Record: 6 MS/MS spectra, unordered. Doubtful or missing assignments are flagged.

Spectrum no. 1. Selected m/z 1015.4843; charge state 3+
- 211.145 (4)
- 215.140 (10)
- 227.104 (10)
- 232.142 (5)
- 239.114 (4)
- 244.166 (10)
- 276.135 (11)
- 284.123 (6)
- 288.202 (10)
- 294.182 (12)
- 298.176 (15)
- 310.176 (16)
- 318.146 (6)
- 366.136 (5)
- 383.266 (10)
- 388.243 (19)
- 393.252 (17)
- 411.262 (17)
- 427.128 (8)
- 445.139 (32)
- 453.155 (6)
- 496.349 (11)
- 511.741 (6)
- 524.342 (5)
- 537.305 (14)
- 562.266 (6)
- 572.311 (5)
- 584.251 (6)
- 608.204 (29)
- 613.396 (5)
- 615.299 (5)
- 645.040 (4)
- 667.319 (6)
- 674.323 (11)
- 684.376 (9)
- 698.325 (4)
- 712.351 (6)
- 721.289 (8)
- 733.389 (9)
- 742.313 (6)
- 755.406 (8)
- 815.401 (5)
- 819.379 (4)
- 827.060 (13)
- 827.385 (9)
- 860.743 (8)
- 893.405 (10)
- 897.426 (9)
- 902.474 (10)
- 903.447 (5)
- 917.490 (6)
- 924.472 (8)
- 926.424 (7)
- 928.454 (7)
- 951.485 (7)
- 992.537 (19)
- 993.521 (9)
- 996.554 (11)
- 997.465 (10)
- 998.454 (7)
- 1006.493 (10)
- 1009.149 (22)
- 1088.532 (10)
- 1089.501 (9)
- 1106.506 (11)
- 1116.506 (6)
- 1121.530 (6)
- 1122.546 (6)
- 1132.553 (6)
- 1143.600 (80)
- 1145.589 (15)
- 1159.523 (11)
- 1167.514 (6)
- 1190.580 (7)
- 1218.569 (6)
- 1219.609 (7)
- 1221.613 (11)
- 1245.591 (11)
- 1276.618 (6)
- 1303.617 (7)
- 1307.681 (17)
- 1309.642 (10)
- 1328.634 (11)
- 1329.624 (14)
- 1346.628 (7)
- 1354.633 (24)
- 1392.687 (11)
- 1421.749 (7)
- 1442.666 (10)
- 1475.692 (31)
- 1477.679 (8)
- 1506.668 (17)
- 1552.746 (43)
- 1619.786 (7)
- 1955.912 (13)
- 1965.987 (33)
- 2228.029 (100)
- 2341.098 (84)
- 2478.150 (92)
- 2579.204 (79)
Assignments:
388.243,y3 +GRR
511.741,y8++
562.266,y9++ +T
1552.746,y14
2228.029,y19
2341.098,y20 +L
2478.150,y21 +H
2579.204,y22 +T
815.401,b7
1106.506,y9-NH3
318.146,b3-H2O
ID: STFQTHLC[Carbamidomethyl]ITWDSATGLTGFWEDGRR picked at isotope +2
How sure: fairly confident, 85%
Competing matches: n/a
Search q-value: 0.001; Stretches of unproven order: S1-Q4, C8-D12, S13-L17, G19-D23, G24-R26

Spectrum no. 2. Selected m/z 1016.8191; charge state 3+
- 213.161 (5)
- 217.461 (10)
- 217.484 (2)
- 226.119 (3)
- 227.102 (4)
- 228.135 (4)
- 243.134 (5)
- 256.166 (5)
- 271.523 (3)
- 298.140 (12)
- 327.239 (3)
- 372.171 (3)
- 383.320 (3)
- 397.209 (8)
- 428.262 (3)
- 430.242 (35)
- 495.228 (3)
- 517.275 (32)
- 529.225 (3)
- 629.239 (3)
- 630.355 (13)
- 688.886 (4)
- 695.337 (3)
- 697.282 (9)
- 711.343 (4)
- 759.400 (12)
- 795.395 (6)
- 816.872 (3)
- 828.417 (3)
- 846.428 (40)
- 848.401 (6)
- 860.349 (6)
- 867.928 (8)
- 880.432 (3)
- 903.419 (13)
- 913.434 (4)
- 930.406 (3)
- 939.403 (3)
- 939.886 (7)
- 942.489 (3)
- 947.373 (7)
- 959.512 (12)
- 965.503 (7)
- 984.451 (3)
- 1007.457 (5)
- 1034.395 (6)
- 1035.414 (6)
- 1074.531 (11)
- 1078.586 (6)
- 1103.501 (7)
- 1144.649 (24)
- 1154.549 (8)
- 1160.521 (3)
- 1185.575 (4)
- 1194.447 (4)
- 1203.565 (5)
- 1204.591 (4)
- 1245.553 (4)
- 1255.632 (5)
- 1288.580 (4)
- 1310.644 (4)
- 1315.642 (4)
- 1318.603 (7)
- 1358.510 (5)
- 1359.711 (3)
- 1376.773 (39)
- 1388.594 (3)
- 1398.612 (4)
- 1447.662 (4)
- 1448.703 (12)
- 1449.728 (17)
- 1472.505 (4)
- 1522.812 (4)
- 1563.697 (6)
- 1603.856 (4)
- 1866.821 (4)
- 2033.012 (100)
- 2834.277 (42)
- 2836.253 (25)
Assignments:
430.242,y4
517.275,y5 +S
630.355,y6 +L
759.400,y7 +E
846.428,y8 +S
959.512,y9 +L
1074.531,y10 +D
1203.565,y11 +E
1318.603,y12 +D
1447.662,y13 +E
213.161,b2 +VI
1315.642,b11
828.417,y8-H2O
942.489,y9-NH3
1185.575,y11-H2O
ID: VIPELDRYEAEGLDEDEDLSELSPSAR picked at isotope +1
How sure: fairly confident, 90%
Competing matches: n/a
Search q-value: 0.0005; Stretches of unproven order: V1-I2, P3-E11, G12-D14, P24-R27

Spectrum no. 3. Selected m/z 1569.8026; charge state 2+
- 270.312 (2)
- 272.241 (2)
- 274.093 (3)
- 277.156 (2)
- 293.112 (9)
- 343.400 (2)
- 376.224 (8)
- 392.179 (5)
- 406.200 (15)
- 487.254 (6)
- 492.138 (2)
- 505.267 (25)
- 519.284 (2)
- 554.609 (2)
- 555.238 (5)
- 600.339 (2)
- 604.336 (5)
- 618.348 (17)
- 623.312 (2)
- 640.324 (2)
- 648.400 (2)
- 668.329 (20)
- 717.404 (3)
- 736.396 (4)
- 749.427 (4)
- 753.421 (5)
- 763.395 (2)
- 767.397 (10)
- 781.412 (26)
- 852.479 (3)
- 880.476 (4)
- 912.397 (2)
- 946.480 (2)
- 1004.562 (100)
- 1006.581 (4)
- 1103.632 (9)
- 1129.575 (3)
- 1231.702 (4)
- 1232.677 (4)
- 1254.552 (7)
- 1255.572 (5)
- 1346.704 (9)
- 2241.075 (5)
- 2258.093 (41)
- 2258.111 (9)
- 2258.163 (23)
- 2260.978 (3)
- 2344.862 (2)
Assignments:
648.400,y6
749.427,y7 +T
1004.562,y10 +PGT
1103.632,y11 +V
1231.702,y12 +Q
1346.704,y13 +D
2258.111,y22
1129.575,y22++
293.112,b2 +EY
406.200,b3 +I
505.267,b4 +V
618.348,b5 +I
781.412,b6 +Y
880.476,b7 +V
2241.075,y22-NH3
487.254,b4-H2O
600.339,b5-H2O
763.395,b6-H2O
753.421,a6
277.156,internal YI
376.224,internal YIV
ID: EYIVIYVPAGSQDQEVDQVPGTTTSTVLK picked at isotope +1
How sure: fairly confident, 90%
Competing matches: n/a
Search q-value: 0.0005; Stretches of unproven order: E1-Y2, P8-V16, P20-T22, T24-K29

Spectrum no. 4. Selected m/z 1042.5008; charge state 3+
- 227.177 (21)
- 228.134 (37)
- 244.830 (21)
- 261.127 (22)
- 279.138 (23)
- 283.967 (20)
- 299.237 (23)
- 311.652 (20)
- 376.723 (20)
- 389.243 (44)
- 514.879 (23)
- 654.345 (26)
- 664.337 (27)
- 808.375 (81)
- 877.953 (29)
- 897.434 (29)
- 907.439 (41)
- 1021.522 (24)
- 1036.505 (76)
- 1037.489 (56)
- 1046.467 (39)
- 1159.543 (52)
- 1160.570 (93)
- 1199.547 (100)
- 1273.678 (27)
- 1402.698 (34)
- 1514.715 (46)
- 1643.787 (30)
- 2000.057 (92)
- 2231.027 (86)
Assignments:
389.243,y3 +TLR
808.375,y6 +C[Carbamidomethyl]MQ
907.439,y7 +V
1036.505,y8 +E
1199.547,y9 +Y
1514.715,y12 +SDL
1046.467,b9
1159.543,b10 +L
ID: FGDPEC[Carbamidomethyl]QVLLPLLQ[Deamidated]SDLYEVC[Carbamidomethyl]MQTLR
How sure: tentative, 60%
Competing matches: FGDPEC[Carbamidomethyl]QVLLPLLQSDLYEVC[Carbamidomethyl]MQTLR picked at isotope +1 [doubtful, 30%]

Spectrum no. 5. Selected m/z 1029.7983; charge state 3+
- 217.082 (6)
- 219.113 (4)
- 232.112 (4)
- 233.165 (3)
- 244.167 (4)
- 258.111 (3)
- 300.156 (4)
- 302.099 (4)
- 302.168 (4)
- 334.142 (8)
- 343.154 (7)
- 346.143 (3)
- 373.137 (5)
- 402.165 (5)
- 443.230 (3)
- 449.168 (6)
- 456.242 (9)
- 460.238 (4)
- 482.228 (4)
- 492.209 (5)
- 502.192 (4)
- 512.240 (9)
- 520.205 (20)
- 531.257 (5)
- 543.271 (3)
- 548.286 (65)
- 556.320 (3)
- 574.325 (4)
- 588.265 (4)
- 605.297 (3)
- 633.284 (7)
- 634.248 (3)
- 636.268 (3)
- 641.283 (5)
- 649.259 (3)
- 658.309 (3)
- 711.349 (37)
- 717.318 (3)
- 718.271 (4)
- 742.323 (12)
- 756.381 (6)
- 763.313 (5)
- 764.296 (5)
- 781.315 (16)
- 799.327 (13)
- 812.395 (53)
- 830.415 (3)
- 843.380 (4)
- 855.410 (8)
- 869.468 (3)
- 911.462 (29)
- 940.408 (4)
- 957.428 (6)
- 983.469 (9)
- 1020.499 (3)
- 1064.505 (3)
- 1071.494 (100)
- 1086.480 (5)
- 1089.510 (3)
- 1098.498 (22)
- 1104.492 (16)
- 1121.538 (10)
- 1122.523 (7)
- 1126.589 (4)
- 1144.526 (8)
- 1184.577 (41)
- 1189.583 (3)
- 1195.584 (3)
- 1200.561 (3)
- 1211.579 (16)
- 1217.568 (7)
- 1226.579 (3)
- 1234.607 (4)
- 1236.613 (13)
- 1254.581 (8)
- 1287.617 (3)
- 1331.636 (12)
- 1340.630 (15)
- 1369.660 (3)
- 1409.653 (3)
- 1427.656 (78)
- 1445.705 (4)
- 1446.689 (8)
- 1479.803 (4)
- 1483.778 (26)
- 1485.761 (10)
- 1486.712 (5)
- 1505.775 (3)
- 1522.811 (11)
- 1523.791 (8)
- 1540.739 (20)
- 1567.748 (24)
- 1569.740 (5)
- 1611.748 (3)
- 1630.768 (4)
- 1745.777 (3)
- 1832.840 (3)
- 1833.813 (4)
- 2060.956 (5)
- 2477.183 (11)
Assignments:
548.286,y4
711.349,y5 +Y
812.395,y6 +T
911.462,y7 +V
456.242,y7++
1071.494,y8 +C[Carbamidomethyl]
1184.577,y9 +I
1331.636,y10 +F
1445.705,y11 +N
1630.768,y13 +GQ
1745.777,y14 +N[Deamidated]
1832.840,y15 +S
1144.526,y20++
217.082,b2 +SE
402.165,b4 +GQ
636.268,b6 +FS
799.327,b7 +Y
1254.581,b12
531.257,y4-NH3
1427.656,y11-H2O
1217.568,y21-NH3++
781.315,b7-H2O
1226.579,a12
ID: SEGQFSYPTSGISN[Deamidated]GQNFIC[Carbamidomethyl]VTYPFER picked at isotope +1
How sure: fairly confident, 90%
Competing matches: n/a
Stretches of unproven order: S1-E2, G3-Q4, F5-S6, P8-I12, G15-Q16, P24-R27

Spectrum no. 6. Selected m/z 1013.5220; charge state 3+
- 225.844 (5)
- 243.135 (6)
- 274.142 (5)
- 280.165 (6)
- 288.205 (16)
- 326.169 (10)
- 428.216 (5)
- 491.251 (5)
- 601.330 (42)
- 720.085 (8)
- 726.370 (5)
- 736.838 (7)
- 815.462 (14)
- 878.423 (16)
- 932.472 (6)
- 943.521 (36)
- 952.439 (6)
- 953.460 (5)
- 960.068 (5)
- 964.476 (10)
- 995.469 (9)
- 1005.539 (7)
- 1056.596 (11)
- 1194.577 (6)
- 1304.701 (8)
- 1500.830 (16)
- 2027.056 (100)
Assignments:
288.205,y2 +LR
601.330,y5 +PSE
815.462,y7 +TL
943.521,y8 +Q
1056.596,y9 +I
1304.701,y11 +TF
1500.830,y13 +PV
932.472,y25+++
243.135,b2 +EL
952.439,b9-NH3
326.169,internal PLD
ID: ELSQQPTQGDQPLDPVTFIQTLPSELR picked at isotope +1
How sure: fairly confident, 90%
Competing matches: n/a
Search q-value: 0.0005; Stretches of unproven order: E1-L2, S3-D14, P15-V16, T17-F18, T21-L22, P23-E25, L26-R27

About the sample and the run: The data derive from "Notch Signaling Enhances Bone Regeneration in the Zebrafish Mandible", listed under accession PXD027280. Source organism: Danio rerio. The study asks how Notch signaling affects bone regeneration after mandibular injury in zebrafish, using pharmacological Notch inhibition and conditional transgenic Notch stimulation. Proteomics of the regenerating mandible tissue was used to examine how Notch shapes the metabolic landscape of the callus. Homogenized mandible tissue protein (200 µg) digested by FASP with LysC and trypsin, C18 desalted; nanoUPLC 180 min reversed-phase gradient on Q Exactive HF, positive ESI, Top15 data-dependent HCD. Digestion of the proteins employed trypsin. Mass spectrometer used: Q Exactive HF. Charge deconvolution was applied to those fragments whose charge was readable.